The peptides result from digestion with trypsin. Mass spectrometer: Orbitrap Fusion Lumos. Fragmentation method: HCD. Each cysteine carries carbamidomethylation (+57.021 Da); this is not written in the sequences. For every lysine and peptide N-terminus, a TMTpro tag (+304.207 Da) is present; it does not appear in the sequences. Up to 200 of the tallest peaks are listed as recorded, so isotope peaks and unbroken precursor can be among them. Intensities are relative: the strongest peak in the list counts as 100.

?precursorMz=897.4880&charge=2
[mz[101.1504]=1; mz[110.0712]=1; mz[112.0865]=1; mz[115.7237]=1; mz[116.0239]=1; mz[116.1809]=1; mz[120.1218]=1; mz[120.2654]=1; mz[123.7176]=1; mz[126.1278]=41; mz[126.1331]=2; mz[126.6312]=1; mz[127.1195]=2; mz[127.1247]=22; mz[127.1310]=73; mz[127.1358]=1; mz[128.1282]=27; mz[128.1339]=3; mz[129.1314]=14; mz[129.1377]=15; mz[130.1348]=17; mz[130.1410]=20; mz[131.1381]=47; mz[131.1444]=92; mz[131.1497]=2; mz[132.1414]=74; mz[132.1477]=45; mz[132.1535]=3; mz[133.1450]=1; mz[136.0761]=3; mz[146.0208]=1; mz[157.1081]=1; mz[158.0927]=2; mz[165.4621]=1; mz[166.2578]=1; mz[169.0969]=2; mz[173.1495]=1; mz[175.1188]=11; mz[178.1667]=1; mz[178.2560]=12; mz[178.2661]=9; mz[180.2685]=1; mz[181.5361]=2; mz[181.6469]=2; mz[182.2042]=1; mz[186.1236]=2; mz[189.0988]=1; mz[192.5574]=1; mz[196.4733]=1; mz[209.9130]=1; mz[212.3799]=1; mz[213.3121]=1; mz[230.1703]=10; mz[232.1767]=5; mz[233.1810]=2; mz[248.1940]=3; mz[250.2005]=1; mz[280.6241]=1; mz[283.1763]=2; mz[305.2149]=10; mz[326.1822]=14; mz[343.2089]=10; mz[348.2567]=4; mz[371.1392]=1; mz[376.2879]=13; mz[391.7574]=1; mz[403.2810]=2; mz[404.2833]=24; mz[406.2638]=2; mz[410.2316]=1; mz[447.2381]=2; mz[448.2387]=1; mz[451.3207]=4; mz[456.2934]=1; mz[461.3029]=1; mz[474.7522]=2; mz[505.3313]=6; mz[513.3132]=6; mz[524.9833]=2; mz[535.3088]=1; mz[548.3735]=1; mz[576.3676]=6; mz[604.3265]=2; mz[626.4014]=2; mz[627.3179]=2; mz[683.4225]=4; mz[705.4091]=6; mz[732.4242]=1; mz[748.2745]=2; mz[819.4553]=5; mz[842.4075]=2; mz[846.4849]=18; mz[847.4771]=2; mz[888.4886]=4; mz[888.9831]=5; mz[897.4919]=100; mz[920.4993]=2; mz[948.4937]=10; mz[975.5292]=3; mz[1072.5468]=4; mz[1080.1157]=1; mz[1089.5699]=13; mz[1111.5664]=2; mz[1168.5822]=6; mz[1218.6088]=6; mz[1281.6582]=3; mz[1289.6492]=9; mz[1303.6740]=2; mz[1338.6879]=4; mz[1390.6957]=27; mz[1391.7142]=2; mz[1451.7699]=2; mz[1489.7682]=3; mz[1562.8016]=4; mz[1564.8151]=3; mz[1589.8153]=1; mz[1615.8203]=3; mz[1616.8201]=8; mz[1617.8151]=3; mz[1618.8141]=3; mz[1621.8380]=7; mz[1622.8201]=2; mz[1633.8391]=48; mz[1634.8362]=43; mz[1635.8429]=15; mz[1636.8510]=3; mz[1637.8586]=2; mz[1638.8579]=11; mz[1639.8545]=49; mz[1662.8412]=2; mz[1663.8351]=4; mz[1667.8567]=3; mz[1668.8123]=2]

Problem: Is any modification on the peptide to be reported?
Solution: No reportable modification.

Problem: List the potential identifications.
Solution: {"VTAENEYGIGLPAR": 0.99}

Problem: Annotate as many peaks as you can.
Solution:
immonium R-NH3: 112.0865
tag reporter: 126.1278
tag reporter: 126.1331
tag reporter: 127.1195
tag reporter: 127.1247
tag reporter: 127.1310
tag reporter: 127.1358
tag reporter: 128.1282
tag reporter: 128.1339
tag reporter: 129.1314
tag reporter: 129.1377
tag reporter: 130.1348
tag reporter: 130.1410
tag reporter: 131.1381
tag reporter: 131.1444
tag reporter: 131.1497
tag reporter: 132.1414
tag reporter: 132.1477
tag reporter: 132.1535
tag reporter: 133.1450
immonium Y: 136.0761
y1-H2O: 157.1081
y1-NH3: 158.0927
internal-PA: 169.0969
y1: 175.1188
cleaved tag: 305.2149
y3-NH3: 326.1822
y3: 343.2089
a1: 376.2879
b1: 404.2833
y4: 456.2934
b2: 505.3313
y5: 513.3132
a3: 548.3735
b3: 576.3676
y6: 626.4014
y7: 683.4225
b4: 705.4091
b5: 819.4553
y8: 846.4849
parent-H2O++: 888.4886
parent-NH3++: 888.9831
parent++: 897.4919
a6: 920.4993
b6: 948.4937
y9: 975.5292
y10-NH3: 1072.5468
y10: 1089.5699
b7: 1111.5664
b8: 1168.5822
y11: 1218.6088
b9: 1281.6582
y12: 1289.6492
b10: 1338.6879
y13: 1390.6957
b11: 1451.7699